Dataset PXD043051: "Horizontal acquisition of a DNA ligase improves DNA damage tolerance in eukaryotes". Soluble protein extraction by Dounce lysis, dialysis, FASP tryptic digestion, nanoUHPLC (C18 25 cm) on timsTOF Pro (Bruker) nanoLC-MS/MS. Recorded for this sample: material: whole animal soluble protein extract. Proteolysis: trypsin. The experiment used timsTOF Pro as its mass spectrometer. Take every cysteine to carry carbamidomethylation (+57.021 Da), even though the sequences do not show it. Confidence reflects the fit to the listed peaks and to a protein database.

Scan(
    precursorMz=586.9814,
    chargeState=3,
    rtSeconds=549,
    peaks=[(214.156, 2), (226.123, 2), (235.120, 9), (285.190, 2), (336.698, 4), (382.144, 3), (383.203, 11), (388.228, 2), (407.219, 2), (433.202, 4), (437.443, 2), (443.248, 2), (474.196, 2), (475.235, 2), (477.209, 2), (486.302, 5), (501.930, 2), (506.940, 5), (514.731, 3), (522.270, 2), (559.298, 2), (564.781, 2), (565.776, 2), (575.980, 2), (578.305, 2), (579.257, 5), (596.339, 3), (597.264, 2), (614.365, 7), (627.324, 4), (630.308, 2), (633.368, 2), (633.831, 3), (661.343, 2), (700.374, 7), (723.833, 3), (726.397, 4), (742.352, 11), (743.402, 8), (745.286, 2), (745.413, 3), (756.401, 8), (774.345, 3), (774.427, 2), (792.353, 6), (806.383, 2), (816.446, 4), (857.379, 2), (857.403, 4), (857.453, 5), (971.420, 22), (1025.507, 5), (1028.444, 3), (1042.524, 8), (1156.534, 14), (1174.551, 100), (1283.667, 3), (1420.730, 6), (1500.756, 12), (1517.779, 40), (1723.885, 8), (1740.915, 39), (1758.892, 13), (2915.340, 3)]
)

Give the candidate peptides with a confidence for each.
1) QLPHQLGQNEQNKPK (prob. 99%)

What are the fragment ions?
486.30 -> y4 | 614.37 -> y5 | 743.40 -> y6 | 857.45 -> y7 | 1042.52 -> y9 | 578.31 -> y10++ | 1283.67 -> y11 | 1420.73 -> y12 | 1517.78 -> y13 | 774.43 -> b7 | 1025.51 -> y9-NH3 | 633.83 -> y11-NH3++ | 1500.76 -> y13-NH3 | 700.37 -> b6-NH3 | 564.78 -> b10-NH3++ | 214.16 -> a2 | 661.34 -> internal PHQLGQ

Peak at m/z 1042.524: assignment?
The ion y9 gives the peak at m/z 1042.524; it corresponds to the last 9 residues (GQNEQNKPK), charge 1+.

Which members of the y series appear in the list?
y4, y5, y6, y7, y9, y10, y11, y12 and y13.